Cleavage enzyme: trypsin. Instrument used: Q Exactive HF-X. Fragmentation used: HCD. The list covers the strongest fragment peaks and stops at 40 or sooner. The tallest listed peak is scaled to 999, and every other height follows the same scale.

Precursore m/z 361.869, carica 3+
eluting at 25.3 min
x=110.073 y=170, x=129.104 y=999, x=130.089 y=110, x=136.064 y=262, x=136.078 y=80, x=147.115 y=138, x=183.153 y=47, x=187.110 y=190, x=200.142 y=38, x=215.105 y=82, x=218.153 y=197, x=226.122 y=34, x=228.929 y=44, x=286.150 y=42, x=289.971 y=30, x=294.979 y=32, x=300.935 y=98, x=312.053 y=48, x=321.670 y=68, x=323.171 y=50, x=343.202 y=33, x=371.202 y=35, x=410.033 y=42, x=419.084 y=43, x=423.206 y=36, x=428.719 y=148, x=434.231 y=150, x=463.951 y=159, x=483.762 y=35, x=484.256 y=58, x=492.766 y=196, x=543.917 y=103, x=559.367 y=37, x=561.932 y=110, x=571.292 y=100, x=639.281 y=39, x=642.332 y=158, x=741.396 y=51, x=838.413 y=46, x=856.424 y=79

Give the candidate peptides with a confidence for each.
{"VKDVAHSEAK": 0.99}

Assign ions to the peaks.
147.115 y1, 218.153 y2, 434.231 y4, 571.292 y5, 286.150 y5 2+, 642.332 y6, 321.670 y6 2+, 741.396 y7, 371.202 y7 2+, 856.424 y8, 428.719 y8 2+, 492.766 y9 2+, 343.202 b3, 129.104 y1-H2O, 130.089 y1-NH3, 200.142 y2-H2O, 838.413 y8-H2O, 483.762 y9-H2O 2+, 484.256 y9-NH3 2+, 423.206 DVAH internal, 110.073 imm(H)

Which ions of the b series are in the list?
b3.